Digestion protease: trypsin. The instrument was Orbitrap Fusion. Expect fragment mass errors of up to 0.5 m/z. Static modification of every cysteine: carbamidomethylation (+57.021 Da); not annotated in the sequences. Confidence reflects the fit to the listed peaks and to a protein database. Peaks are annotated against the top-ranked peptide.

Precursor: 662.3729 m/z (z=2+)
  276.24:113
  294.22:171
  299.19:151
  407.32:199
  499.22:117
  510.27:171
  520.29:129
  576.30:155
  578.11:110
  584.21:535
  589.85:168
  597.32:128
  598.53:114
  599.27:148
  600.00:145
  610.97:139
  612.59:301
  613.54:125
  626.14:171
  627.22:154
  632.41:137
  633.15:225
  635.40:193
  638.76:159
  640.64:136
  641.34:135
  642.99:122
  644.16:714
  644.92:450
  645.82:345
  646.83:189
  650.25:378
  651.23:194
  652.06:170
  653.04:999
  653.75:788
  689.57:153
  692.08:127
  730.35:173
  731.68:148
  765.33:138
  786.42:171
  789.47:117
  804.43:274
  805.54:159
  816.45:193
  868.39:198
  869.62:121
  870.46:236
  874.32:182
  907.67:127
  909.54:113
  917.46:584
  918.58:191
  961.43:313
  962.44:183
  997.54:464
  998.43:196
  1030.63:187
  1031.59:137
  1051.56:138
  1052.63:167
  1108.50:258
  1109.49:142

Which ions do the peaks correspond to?
mz,ion
576.30,y5+
689.57,y6+
804.43,y7+
917.46,y8+
1030.63,y9+
584.21,y10++
294.22,b3+
407.32,b4+
520.29,b5+
635.40,b6+
786.42,y7-H2O+
276.24,b3-H2O+
653.04,precursor-H2O++
805.54,y7+ M+1
918.58,y8+ M+1
1031.59,y9+ M+1

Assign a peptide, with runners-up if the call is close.
GVHILDLTQTAR, probability 99%

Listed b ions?
b3, b4, b5 and b6.

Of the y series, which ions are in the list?
y5, y6, y7, y8, y9 and y10.